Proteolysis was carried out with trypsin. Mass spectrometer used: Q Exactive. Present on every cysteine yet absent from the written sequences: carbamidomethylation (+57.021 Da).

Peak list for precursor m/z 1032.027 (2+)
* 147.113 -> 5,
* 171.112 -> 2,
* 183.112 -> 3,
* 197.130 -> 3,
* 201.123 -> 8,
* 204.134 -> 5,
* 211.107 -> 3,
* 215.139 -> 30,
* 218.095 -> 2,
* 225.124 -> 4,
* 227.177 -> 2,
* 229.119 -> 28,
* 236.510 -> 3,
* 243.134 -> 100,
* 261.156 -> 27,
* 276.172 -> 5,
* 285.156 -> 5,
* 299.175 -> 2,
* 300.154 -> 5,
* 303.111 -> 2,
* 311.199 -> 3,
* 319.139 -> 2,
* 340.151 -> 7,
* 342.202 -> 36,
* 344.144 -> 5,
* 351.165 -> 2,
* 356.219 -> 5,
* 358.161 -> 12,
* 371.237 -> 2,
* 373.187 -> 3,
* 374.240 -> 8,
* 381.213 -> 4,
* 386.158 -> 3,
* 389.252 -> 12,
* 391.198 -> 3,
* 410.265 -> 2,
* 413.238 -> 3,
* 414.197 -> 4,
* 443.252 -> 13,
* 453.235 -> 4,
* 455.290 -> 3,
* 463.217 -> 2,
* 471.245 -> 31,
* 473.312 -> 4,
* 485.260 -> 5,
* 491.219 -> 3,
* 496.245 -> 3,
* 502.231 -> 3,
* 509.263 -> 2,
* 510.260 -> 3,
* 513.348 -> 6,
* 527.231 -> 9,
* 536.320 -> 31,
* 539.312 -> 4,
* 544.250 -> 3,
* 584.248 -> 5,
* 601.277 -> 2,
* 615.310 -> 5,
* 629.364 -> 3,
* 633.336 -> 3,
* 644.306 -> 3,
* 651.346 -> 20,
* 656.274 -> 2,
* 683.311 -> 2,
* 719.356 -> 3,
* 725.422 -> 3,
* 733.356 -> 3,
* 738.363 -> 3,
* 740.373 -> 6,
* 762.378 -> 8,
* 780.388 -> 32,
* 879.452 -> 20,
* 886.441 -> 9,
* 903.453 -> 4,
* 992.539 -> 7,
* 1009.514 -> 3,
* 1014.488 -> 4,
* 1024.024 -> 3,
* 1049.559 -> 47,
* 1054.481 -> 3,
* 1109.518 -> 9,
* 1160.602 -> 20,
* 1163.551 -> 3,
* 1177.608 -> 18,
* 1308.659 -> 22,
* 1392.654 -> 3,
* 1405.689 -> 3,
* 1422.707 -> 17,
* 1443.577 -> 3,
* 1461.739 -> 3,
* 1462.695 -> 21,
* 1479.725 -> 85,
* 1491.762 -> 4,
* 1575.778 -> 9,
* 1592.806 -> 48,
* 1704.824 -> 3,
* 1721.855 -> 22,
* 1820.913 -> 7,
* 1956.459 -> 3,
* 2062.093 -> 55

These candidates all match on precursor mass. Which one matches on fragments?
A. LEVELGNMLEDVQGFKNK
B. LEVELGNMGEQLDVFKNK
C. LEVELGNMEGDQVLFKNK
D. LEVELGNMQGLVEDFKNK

Candidate D: LEVELGNMQGLVEDFKNK.

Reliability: confident, 99%
Matched peaks: b2+ at 243.13, y13+ at 1479.73, y14+ at 1592.81, y9+ at 1049.56, b3+ at 342.20, y6+ at 780.39, y4+ at 536.32, b4+ at 471.25, a2+ at 215.14, internal EV at 229.12, y2+ at 261.16, y11+ at 1308.66, y15+ at 1721.86, y13-NH3+ at 1462.70, y5+ at 651.35, y10-NH3+ at 1160.60, y7+ at 879.45, y10+ at 1177.61, y12+ at 1422.71, a4+ at 443.25, internal EVE at 358.16, y3+ at 389.25, y14-NH3+ at 1575.78, b8+ at 886.44, y6-H2O+ at 762.38, internal EV-CO at 201.12, y8+ at 992.54, y16+ at 1820.91, internal EVE-H2O at 340.15, y13++ at 740.37, internal FK at 276.17, internal VED at 344.14, internal ELG at 300.15, y1+ at 147.11, internal LGN at 285.16, b9+ at 1014.49, internal ELGN at 414.20, b4-H2O+ at 453.24, b2-H2O+ at 225.12, internal EV-H2O at 211.11, y12-NH3+ at 1405.69, y5-H2O+ at 633.34, internal DFK at 391.20, y15-NH3+ at 1704.82, b10-NH3+ at 1054.48, b7-NH3+ at 738.36, internal GNM at 303.11, y3-H2O+ at 371.24, internal LG at 171.11